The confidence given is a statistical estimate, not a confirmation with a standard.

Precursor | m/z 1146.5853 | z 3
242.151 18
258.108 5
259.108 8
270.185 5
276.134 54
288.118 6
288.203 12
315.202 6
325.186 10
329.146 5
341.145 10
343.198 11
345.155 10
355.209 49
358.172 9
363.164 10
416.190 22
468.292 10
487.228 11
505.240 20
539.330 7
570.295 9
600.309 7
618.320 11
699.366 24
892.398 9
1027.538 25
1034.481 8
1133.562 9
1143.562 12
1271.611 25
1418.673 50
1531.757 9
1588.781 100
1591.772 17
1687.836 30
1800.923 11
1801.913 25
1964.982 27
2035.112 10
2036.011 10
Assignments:
355.209  y3
468.292  y4
539.330  y5
699.366  y6
1027.538  y9
1271.611  y11
1418.673  y12
1531.757  y13
1588.781  y14
1687.836  y15
1800.923  y16
276.134  b2
363.164  b3
505.240  b5
618.320  b6
259.108  b2-NH3
345.155  b3-H2O
416.190  b4-H2O
487.228  b5-H2O
600.309  b6-H2O
242.151  internal LQ
258.108  internal QE
288.118  internal EAS
329.146  internal QEA
343.198  internal SAAI
358.172  internal QSAA
Leading candidate: FQSAAIGALQEASEAYLVGLFEDTNLC[Carbamidomethyl]AIHAK (strong)
PTMs: carbamidomethylation on C27
Backbone bonds with an ion: 15 of 31
Observed mass: 3436.734 Da
Order not shown by the fragments: F1-Q2, G7-Y16, E22-D23, T24-L26, H30-K32

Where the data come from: The biological source of the sample is Mus musculus. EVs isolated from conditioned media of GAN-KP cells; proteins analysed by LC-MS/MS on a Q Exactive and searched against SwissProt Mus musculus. Recorded for this sample: strain: GAN-KP gastric cancer cells; material: extracellular vesicles from conditioned medium. Protease: trypsin. Acquired on Q Exactive.